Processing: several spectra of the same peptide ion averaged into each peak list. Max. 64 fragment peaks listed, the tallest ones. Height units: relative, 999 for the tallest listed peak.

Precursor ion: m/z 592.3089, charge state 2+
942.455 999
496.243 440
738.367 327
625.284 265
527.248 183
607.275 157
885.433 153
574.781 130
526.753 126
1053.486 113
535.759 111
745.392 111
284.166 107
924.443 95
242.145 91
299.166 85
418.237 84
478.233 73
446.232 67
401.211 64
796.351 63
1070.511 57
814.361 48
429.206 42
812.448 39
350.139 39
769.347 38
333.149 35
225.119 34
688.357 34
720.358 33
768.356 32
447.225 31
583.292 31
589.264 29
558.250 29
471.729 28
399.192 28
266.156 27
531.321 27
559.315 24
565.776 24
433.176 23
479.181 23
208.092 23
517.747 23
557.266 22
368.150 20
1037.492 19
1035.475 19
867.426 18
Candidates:
  LQGFIEPDHK, 99%
PTMs: none
Theoretical neutral mass: 1182.6033 Da
Intensity explained: 84%
Cleavages seen: 9 of 9
Ion assignments:
942.455 999 (y8)
496.243 440 (y4)
738.367 327 (y6)
625.284 265 (y5)
527.248 183 (y9-NH3^2+)
607.275 157 (y5-H2O)
885.433 153 (y7)
574.781 130 (unknown)
526.753 126 (y9-H2O^2+)
1053.486 113 (y9-NH3)
535.759 111 (y9^2+)
745.392 111 (unknown)
284.166 107 (y2)
924.443 95 (y8-H2O)
242.145 91 (b2)
299.166 85 (b3)
418.237 84 (a4)
478.233 73 (y4-H2O)
446.232 67 (b4)
401.211 64 (unknown)
796.351 63 (unknown)
1070.511 57 (y9)
814.361 48 (unknown)
429.206 42 (b4-NH3)
812.448 39 (unknown)
350.139 39 (int PDH)
769.347 38 (unknown)
333.149 35 (int QGF)
225.119 34 (b2-NH3)
688.357 34 (b6)
720.358 33 (y6-H2O)
768.356 32 (unknown)
447.225 31 (unknown)
583.292 31 (prec-H2O^2+)
589.264 29 (unknown)
558.250 29 (unknown)
471.729 28 (y8^2+)
399.192 28 (y3)
266.156 27 (y2-H2O)
531.321 27 (a5)
559.315 24 (b5)
565.776 24 (unknown)
433.176 23 (unknown)
479.181 23 (int EPDH)
208.092 23 (unknown)
517.747 23 (unknown)
557.266 22 (unknown)
368.150 20 (unknown)
1037.492 19 (b9)
1035.475 19 (unknown)
867.426 18 (y7-H2O)

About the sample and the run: The sample under study is from Zea mays. Peptides were fragmented with CID.